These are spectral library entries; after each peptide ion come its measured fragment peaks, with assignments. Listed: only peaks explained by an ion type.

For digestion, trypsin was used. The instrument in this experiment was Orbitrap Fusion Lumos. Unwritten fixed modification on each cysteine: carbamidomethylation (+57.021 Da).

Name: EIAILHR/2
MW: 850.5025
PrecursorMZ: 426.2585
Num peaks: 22
102.055 37 a1
110.071 63 Imm-H
112.087 11 Imm-R-17
157.108 11 y1-18
157.133 127 int IA-28
158.092 25 y1-17
175.119 284 y1
185.128 46 int IA
215.139 652 a2
225.123 42 b2-18
243.133 97 b2
294.167 16 y2-18
295.153 151 y2-17
312.177 246 y2
314.171 60 b3
408.236 75 y3-17
435.271 17 int AILH
521.317 20 y4-17
538.345 375 y4
592.355 69 y5-17
609.382 999 y5
722.465 24 y6
Posterior probability: 85%
Other candidates: EIALLHR [10%]

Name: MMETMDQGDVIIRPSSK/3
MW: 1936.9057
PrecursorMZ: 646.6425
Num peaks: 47
104.053 426 Imm-M
129.102 45 y1-18
147.113 48 y1
157.097 78 int PS-28
185.092 55 int PS
199.180 75 int II-28
205.100 122 int TM-28
213.087 121 int ET-18
227.175 47 int II
231.098 84 int ET
233.095 148 int TM
234.145 48 y2
235.093 767 a2
244.092 102 int DQ
247.074 63 int MD
261.090 175 int ME
263.088 375 b2
301.114 83 int DQG
344.127 175 int MET-18
348.121 80 int TMD
362.138 135 int MET
375.132 51 int MDQ
392.130 144 b3
416.140 84 int DQGD
418.230 267 y4
475.171 96 b4-18
477.163 47 int ETMD
493.183 65 b4
574.330 530 y5
591.337 73 y11-18^2
687.414 602 y6
783.475 46 y7-17
800.498 767 y7
899.567 550 y8
1014.592 273 y9
1071.614 999 y10
1182.649 498 y11-17
1199.674 484 y11
1296.685 56 y12-18
1314.701 705 y12
1427.720 62 y13-18
1445.739 364 y13
1546.789 434 y14
1657.821 255 y15-18
1675.829 383 y15
1788.862 55 y16-18
1806.870 193 y16
Posterior probability: 99%

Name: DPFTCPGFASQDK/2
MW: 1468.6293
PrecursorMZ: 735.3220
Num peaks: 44
120.081 418 Imm-F
129.102 27 y1-18
130.086 20 y1-17
133.043 61 Imm-C(cam)
147.113 39 y1
155.081 18 int PG
185.092 223 a2
213.087 250 b2
216.097 18 int SQ
217.133 62 int PF-28
221.128 25 int FT-28
245.128 52 int PF
249.122 31 int FT
262.086 22 int TC
262.138 72 y2
302.149 45 int PGF
315.113 23 int CPG
328.165 61 int PFT-18
331.126 23 int SQD
342.144 90 b3-18
346.177 40 int PFT
360.154 212 b3
372.190 25 y3-18
390.199 42 y3
433.204 37 a4
443.191 179 b4-18
460.216 65 int PGFAS
461.201 153 b4
477.230 246 y4
548.266 152 y5
588.277 31 int PGFASQ
603.222 65 b5-18
621.232 44 b5
677.812 22 y12^2
695.336 79 y6
752.355 128 y7
831.398 52 y8-18
832.388 56 y8-17
849.408 999 y8
991.421 30 y9-18
1009.439 339 y9
1110.484 292 y10
1257.552 95 y11
1336.601 46 y12-18
Posterior probability: 99%

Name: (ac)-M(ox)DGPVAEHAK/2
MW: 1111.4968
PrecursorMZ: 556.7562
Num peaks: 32
110.071 60 Imm-H
129.102 66 y1-18
130.086 29 y1-17
147.113 100 y1
155.081 33 int GP
162.058 89 a1
190.053 999 b1
201.123 92 y2-17
209.103 68 int HA
218.150 111 y2
241.081 58 b2-64
270.108 47 int DGP
298.103 80 b3-64
305.080 245 b2
338.144 92 int AEH
355.208 310 y3
362.102 120 b3
397.207 33 int PVAE
409.181 74 int AEHA
459.155 51 b4
462.229 46 y9^2
466.242 66 y4-18
484.250 174 y4
534.265 44 int PVAEH
605.304 55 int PVAEHA
654.356 148 y6
751.409 715 y7
808.430 622 y8
902.400 33 b9-64
905.452 64 y9-18
906.436 38 y9-17
923.457 777 y9
Posterior probability: 99%

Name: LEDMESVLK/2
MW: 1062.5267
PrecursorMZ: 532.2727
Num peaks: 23
102.055 66 Imm-E
104.053 58 Imm-M
129.102 50 y1-18
130.086 43 y1-17
147.113 87 y1
215.139 742 a2
219.079 44 int DM-28
243.134 271 b2
247.074 64 int DM
260.197 189 y2
261.090 43 int ME
348.123 30 int MES
358.161 125 b3
359.265 72 y3
446.297 192 y4
463.149 93 int DMES
557.326 29 y5-18
575.341 133 y5
706.380 193 y6
804.384 33 y7-17
821.406 999 y7
932.438 110 y8-18
950.449 512 y8
Posterior probability: 99%

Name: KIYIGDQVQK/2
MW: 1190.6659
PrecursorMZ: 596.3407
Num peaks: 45
101.071 48 Imm-Q
101.107 48 a1
129.102 982 y1-18
130.086 51 y1-17
136.076 36 Imm-Y
147.113 84 y1
214.191 52 a2
224.176 46 b2-18
225.159 47 b2-17
228.134 29 int QV
242.186 97 b2
249.159 72 int IY-28
257.161 87 y2-18
258.144 130 y2-17
275.171 92 y2
277.154 62 int IY
301.113 62 int GDQ
374.238 76 y3
377.252 36 a3
387.239 46 b3-18
388.221 39 b3-17
400.182 82 int GDQV
405.250 65 b3
414.196 40 int IGDQ
449.204 25 int YIGD
484.290 23 y4-18
485.272 77 y4-17
490.338 72 a4
502.298 135 y4
518.331 40 b4
617.325 49 y5
657.321 38 y6-17
674.346 401 y6
690.379 67 b6
787.431 327 y7
801.418 20 b7-17
818.438 106 b7
889.513 51 a8
917.510 97 b8
932.484 17 y8-18
933.474 55 y8-17
950.492 999 y8
1045.566 51 b9
1063.576 287 y9
1191.674 400 parent
Posterior probability: 99%